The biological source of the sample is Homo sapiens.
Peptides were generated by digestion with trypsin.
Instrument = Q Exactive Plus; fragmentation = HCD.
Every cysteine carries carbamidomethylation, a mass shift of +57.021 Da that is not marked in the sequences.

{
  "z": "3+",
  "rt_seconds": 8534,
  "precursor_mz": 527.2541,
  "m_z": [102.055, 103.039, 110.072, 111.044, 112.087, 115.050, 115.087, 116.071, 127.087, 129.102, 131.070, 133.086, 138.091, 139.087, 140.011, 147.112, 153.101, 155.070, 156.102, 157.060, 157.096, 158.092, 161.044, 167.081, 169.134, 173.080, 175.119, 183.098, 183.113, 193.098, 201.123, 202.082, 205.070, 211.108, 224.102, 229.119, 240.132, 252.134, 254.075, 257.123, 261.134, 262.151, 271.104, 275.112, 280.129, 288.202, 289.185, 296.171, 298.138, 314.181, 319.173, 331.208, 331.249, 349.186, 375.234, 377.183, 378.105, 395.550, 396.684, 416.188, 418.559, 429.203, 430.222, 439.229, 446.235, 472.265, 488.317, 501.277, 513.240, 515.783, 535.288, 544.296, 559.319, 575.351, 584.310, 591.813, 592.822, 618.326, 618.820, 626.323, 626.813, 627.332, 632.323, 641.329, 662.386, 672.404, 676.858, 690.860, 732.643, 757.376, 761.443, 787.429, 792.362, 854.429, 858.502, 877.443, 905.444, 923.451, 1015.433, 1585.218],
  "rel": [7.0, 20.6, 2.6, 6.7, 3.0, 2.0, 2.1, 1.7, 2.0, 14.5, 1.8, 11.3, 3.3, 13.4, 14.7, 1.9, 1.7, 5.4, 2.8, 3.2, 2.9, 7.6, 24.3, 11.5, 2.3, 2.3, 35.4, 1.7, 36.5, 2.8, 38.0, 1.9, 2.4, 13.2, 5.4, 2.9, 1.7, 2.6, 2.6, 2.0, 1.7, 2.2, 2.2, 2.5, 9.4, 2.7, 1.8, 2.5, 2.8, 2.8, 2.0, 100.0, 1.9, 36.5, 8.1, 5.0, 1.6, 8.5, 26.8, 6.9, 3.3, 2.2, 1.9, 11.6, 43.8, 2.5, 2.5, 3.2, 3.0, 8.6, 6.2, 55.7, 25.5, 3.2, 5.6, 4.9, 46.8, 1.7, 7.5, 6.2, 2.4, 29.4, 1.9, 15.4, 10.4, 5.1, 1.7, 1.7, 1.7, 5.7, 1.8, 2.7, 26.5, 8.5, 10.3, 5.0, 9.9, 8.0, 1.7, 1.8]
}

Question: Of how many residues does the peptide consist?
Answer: The peptide has 14 residues.

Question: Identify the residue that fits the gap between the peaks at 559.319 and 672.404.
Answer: With a residue mass of 113.084, leucine or isoleucine (L/I) matches the gap of 113.085.

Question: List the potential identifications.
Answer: EVS[+79.9663]PGSRDILDGVR
Estimated confidence: 0.99

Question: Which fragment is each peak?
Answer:
- a1, 102.055
- Imm-R-NH3, 112.087
- internal GV-CO, 129.102
- internal GV, 157.096
- y1-NH3, 158.092
- y1, 175.119
- a2, 201.123
- b2-H2O, 211.108
- b2, 229.119
- b3-H3PO4, 298.138
- y3-NH3, 314.181
- y3, 331.208
- b3-H2O, 378.105
- y11+++, 395.550
- internal GSRD, 416.188
- y4, 446.235
- y8++, 472.265
- internal PGSRD, 513.240
- y9++, 515.783
- y10-H2O++, 535.288
- y10++, 544.296
- y5, 559.319
- y11-NH3++, 584.310
- y11++, 592.822
- internal PGSRDI, 626.323
- y12-H3PO4++, 627.332
- y6, 672.404
- y7, 787.429
- b9-H3PO4, 923.451